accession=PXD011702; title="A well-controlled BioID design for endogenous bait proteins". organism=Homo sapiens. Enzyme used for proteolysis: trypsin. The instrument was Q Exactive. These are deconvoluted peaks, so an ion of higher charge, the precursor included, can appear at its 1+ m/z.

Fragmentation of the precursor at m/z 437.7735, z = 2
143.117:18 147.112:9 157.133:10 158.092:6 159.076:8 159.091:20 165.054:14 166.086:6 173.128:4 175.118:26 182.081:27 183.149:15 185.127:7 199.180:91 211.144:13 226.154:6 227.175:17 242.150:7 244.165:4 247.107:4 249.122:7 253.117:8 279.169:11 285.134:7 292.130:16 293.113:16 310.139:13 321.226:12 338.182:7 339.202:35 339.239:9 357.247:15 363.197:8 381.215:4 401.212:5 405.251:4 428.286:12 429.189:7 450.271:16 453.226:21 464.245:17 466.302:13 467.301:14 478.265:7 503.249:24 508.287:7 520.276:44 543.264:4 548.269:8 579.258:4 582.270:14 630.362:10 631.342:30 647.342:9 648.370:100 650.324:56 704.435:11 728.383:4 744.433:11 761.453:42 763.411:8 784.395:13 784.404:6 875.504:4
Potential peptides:
1) IIKPLQY	99%
Molecular formula: C43H71N9O10 | Theoretical neutral mass: 873.5324 Da | Explained intensity: 51% | Taxon: Homo sapiens | Specificity: one end was not made by the enzyme | Order not fixed by the main ion series: P4-L5
Ion assignments: y5 648.370, a2 199.180, y4 520.276, y6 761.453, internal-PLQ 339.202, y5-17 631.342, y1 182.081, y4-17 503.249, b2 227.175, y2-18 292.130, y2-17 293.113, internal-PL-28 183.149, internal-PL 211.144, y2 310.139, y6-17 744.433, internal-IKP 339.239, internal-LQ 242.150, internal-KP 226.154